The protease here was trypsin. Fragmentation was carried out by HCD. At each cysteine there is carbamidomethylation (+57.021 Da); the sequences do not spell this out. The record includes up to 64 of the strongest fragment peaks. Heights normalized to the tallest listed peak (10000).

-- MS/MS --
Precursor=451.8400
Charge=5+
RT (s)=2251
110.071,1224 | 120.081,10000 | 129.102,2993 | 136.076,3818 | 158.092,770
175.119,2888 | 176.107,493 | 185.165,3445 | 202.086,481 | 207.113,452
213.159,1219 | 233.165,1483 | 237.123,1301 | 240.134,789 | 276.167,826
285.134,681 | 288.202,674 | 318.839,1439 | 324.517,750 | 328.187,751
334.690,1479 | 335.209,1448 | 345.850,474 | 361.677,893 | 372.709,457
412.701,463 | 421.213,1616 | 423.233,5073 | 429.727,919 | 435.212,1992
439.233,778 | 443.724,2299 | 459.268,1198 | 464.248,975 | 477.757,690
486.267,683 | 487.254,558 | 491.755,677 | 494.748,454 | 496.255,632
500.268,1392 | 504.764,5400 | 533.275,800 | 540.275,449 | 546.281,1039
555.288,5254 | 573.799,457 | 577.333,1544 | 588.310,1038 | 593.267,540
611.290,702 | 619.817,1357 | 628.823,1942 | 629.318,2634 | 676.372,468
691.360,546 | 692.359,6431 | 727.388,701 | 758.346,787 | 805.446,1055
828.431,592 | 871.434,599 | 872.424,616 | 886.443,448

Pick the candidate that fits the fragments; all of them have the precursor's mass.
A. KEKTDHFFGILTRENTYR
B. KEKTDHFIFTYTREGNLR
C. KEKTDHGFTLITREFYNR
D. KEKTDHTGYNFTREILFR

Which one? B, KEKTDHFIFTYTREGNLR. How many b and y ions match? 4 for A, 13 for B, 2 for C and 1 for D.

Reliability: 0.90
Peak labels: [(175.119, "y1"), (288.202, "y2"), (459.268, "y4"), (588.310, "y5"), (372.709, "y6 2+"), (423.233, "y7 2+"), (504.764, "y8 2+"), (555.288, "y9 2+"), (628.823, "y10 2+"), (886.443, "b7"), (443.724, "b7 2+"), (500.268, "b8 2+"), (573.799, "b9 2+"), (158.092, "y1-NH3"), (727.388, "y6-NH3"), (828.431, "y7-NH3"), (496.255, "y8-NH3 2+"), (546.281, "y9-H2O 2+"), (619.817, "y10-H2O 2+"), (240.134, "b2-H2O"), (361.677, "b6-NH3 2+"), (435.212, "b7-NH3 2+"), (491.755, "b8-NH3 2+"), (285.134, "int(HF)"), (110.071, "imm. H"), (120.081, "imm. F"), (136.076, "imm. Y")]